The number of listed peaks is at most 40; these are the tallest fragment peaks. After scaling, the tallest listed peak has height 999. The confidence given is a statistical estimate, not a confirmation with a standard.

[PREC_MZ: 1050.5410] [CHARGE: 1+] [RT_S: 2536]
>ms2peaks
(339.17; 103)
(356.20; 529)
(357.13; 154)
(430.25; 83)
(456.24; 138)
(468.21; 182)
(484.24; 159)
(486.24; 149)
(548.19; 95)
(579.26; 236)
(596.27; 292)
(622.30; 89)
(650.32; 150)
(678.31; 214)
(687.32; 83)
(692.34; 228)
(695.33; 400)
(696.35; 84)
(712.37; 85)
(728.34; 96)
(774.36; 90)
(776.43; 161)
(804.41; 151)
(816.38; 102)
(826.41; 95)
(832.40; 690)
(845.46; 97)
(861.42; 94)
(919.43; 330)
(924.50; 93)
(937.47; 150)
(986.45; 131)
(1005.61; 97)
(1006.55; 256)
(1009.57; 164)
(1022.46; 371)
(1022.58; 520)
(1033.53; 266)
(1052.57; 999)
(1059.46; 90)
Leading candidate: [Gln->pyro-Glu]-QLNEQVHSL, probability 99%
PTMs: cyclisation to pyroglutamate on the N-terminus | Formula: C45H71N13O16 | Theoretical neutral mass: 1049.5142 Da | Error: +18.6 ppm | Backbone bonds with an ion: 7 of 8 | Source protein: Microtubule-associated protein RP/EB family member 2 (MAPRE2, Q15555) | Protein positions: 246-254 | Organism: Homo sapiens | Measured neutral mass: 1049.534 Da | Residues the ladder does not order: Q1-L2
Matched peaks:
| m/z | ion |
|---|---|
| 832.40 | b7 |
| 356.20 | y3 |
| 695.33 | b6 |
| 919.43 | b8 |
| 596.27 | b5 |
| 1033.53 | parent-NH3 |
| 579.26 | b5-NH3 |
| 678.31 | b6-NH3 |
| 468.21 | b4 |
| 804.41 | a7 |
| 339.17 | b3 |
| 826.41 | y7 |
| 712.37 | y6 |
| 696.35 | b6 iso1 |

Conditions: Species of origin: Homo sapiens. Sample conditions: material: pancreatic islets; clinical group: non-diabetic donor; treatment: none (untreated); extract: HLA class I-bound peptides (W6/32 immunoprecipitation). Undigested sample; no protease applied. Run on timsTOF SCP.